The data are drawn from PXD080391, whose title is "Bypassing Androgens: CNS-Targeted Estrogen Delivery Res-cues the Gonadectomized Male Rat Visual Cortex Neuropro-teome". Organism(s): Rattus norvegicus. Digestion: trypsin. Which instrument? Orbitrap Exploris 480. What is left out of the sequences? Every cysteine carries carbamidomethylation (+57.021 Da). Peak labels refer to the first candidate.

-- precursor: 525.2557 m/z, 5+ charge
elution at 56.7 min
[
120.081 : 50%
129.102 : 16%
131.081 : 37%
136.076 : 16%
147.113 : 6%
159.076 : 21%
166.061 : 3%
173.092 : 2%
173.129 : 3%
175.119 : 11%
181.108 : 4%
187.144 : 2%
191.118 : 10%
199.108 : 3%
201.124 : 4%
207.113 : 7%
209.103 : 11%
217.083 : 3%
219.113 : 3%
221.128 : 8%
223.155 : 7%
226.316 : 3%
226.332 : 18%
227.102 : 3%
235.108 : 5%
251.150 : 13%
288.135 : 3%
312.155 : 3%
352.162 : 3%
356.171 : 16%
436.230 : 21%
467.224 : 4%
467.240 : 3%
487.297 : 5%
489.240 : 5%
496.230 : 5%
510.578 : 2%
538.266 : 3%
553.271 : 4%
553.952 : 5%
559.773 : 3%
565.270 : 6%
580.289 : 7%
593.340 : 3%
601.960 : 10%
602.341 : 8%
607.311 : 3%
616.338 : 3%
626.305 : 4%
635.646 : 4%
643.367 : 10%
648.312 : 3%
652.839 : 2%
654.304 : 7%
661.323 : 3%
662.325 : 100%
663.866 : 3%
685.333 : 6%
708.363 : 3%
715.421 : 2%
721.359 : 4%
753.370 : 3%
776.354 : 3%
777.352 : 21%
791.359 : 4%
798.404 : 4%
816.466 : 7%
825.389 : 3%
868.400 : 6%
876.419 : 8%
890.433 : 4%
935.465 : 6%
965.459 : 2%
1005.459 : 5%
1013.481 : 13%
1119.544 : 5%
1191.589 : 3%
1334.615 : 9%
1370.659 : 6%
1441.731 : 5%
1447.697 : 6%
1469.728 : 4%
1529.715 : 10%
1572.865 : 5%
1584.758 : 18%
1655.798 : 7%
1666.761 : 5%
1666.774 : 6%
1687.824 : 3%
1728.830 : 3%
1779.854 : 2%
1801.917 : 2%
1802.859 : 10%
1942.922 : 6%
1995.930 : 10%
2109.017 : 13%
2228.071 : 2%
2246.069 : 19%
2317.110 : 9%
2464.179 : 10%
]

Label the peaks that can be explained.
y_1 +R (175.119), y_3 +NF (436.230), y_4 +E (565.270), y_5 +P (662.325), y_6 +D (777.352), y_7 +V (876.419), y_8 +H (1013.481), y_12 (1529.715), y_12 3+ (510.578), y_13 +H (1666.774), y_14 +L (1779.854), y_14 2+ (890.433), y_16 +SE (1995.930), y_17 +L (2109.017), y_18 +H (2246.069), y_19 +A (2317.110), y_20 +F (2464.179), b_2 +GT (159.076), y_18-H2O (2228.071), b_3-H2O (288.135), b_5-H2O (496.230), b_8-H2O (825.389), b_10-H2O 2+ (538.266), b_15-H2O (1728.830), b_17-H2O (1942.922), a_2 (131.081), internal LS-CO (173.129), internal AH-CO (181.108), internal FA-CO (191.118), internal PE-CO (199.108), internal LS (201.124), internal AH (209.103), internal SE (217.083), internal FA (219.113), internal HL-CO (223.155), internal PE (227.102), internal HL (251.150), internal VDP (312.155), internal HVD (352.162), internal FAH (356.171), internal HLSE (467.224), F immonium (120.081)

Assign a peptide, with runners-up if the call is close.
GTFAHLSELHCDKLHVDPENFR
Probability: 0.99
Alternatives: none

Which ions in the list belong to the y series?
y1, y3, y4, y5, y6, y7, y8, y12, y13, y14, y16, y17, y18, y19 and y20.